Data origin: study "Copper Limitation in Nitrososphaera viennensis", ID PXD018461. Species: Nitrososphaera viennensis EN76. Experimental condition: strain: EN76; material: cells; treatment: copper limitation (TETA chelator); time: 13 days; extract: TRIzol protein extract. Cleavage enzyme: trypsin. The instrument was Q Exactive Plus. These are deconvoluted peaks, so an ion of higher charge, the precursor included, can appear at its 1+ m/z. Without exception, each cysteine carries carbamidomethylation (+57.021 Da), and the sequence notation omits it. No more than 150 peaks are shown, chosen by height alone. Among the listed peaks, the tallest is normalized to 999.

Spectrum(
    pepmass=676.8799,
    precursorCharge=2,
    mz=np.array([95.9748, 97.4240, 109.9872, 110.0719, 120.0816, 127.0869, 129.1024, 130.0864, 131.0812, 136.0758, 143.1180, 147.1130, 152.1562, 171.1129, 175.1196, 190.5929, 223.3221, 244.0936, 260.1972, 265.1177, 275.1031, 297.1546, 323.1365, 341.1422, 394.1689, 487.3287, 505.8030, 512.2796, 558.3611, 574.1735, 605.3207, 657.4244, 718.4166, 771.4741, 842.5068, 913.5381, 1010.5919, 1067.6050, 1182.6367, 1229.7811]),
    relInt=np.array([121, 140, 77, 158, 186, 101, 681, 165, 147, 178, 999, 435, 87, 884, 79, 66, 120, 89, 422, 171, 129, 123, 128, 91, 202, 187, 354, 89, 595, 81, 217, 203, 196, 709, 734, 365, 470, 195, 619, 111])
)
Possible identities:
#1 VADGPAANVAQVLK, probability 0.99
Modified residues: none
Molecular formula: C59H101N17O19
Monoisotopic mass: 1351.7460 Da
Mass error: -0.5 ppm
Backbone bonds with an ion: 11 of 13
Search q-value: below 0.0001
Measured neutral mass: 1351.745 Da
Order taken from the database: V1-A2, Q11-V12
Peaks accounted for: [(129.1024, "y1-H2O"), (130.0864, "y1-NH3"), (143.1180, "a2"), (147.1130, "y1"), (171.1129, "b2"), (244.0936, "int. ADG"), (260.1972, "y2"), (297.1546, "int. GPAA"), (487.3287, "y4"), (505.8030, "y10(2+)"), (558.3611, "y5"), (657.4244, "y6"), (771.4741, "y7"), (842.5068, "y8"), (913.5381, "y9"), (1010.5919, "y10"), (1067.6050, "y11"), (1182.6367, "y12")]